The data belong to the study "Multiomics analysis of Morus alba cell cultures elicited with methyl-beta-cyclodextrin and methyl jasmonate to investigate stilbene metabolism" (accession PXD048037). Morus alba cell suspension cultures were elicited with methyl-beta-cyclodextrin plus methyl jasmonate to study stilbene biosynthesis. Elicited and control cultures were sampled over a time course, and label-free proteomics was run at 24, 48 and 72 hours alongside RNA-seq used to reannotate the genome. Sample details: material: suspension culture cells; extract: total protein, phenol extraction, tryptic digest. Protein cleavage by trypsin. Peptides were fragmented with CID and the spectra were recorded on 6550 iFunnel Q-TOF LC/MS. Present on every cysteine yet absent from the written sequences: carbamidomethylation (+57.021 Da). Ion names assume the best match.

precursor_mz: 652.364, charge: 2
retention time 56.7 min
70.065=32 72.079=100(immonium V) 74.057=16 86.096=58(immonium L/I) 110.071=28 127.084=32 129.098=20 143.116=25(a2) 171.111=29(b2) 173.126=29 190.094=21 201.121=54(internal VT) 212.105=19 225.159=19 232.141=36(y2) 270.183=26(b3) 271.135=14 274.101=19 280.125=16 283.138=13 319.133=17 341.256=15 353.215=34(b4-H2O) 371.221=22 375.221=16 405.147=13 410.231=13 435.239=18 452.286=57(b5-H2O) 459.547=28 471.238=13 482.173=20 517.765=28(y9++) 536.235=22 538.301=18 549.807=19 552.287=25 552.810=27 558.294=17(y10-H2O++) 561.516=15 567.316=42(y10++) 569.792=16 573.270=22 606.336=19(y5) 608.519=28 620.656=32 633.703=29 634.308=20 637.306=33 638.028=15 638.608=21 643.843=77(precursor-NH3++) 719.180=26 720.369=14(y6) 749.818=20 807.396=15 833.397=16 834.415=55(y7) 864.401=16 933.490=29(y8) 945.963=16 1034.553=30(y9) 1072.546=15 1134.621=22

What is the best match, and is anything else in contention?
GIVTVNNFNIGR
Estimated confidence: very strong, 99%

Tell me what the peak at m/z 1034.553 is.
m/z 1034.553 corresponds to y9, i.e. the last 9 residues (TVNNFNIGR), charge 1+.

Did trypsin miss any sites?
Zero.